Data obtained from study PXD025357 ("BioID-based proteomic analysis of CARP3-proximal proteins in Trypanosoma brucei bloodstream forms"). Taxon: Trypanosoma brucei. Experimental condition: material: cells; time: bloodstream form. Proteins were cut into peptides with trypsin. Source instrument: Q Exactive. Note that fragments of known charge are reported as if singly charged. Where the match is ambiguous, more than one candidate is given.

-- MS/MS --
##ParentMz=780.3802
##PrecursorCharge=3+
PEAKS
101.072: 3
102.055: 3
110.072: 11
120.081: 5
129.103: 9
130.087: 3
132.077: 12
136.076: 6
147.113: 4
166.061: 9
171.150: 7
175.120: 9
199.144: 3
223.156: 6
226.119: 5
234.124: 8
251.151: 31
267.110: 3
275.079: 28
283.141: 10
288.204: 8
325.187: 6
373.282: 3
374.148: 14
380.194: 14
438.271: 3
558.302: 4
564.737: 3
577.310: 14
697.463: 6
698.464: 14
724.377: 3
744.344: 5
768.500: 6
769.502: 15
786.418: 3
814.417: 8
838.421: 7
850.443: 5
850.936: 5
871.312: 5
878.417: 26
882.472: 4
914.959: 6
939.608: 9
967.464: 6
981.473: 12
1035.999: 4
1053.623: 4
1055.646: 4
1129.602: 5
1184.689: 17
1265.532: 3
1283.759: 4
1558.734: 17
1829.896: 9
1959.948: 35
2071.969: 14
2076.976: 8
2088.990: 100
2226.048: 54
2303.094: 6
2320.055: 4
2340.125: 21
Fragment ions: y1 +R at 175.120, y2 +L at 288.204, y9 at 1129.602, y14 2+ at 850.443, y15 2+ +E at 914.959, y16 +M at 1959.948, y17 +E at 2088.990, y18 +H at 2226.048, b2 +LH at 251.151, b3 +E at 380.194, y17-NH3 at 2071.969, y17-H2O 2+ at 1035.999, a2 at 223.156, internal HE at 267.110, immonium Q at 101.072, immonium E at 102.055, immonium H at 110.072
Likeliest peptide: LHEMEEQLAELRAENEELR (confidence 90%)
Elemental formula: C97H159N29O36S; Mass error: -1.5 ppm; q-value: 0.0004; From protein: Flagellar attachment zone protein 1 conserved domain-containing protein (Tb07.28B13.760, Q57WE8); Taxon: Trypanosoma brucei; Order not fixed by the main ion series: E6-E10, L11-E17